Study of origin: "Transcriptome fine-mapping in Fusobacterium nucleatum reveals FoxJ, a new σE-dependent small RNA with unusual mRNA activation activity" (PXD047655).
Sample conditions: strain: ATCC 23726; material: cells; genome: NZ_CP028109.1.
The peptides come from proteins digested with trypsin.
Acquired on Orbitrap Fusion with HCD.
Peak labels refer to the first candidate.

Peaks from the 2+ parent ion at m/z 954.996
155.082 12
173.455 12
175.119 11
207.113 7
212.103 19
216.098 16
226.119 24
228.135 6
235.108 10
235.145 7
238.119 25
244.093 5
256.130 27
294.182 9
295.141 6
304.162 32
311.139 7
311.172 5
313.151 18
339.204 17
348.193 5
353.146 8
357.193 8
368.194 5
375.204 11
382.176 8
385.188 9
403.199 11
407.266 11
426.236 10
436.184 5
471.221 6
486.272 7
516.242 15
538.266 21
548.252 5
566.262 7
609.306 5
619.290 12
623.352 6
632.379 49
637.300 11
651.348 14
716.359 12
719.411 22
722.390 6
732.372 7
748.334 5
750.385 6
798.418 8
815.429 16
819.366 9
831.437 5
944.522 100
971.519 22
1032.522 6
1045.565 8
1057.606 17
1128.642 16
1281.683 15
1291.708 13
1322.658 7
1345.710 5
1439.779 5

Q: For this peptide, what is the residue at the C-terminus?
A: K = lysine.

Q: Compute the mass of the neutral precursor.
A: Applying (m/z − 1.00728) × 2 yields 1907.977 Da.

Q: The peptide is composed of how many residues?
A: A total of 17 residues.

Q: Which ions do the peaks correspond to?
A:
216.10 b2
238.12 int. PGT-H2O
256.13 int. PGT
294.18 y2
295.14 b3-H2O
313.15 b3
339.20 int. LPQ
348.19 int. YAL
353.15 b4-NH3
382.18 int. FYA
403.20 int. PGTF
407.27 y3
426.24 int. LPQS
471.22 b5
486.27 int. PQLF
538.27 int. PQSPQ
566.26 int. PGTFY
632.38 y5
637.30 int. PGTFYA
651.35 int. PQSPQL
719.41 y6
944.52 y8
1057.61 y9
1128.64 y10
1291.71 y11

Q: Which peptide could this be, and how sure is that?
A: TNPGTFYALPQSPQLFK [0.99]

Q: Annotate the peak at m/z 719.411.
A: The signal at m/z 719.411 is annotated y6: the last 6 residues (SPQLFK), charge 1+.

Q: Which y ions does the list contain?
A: y2, y3, y5, y6, y8, y9, y10 and y11.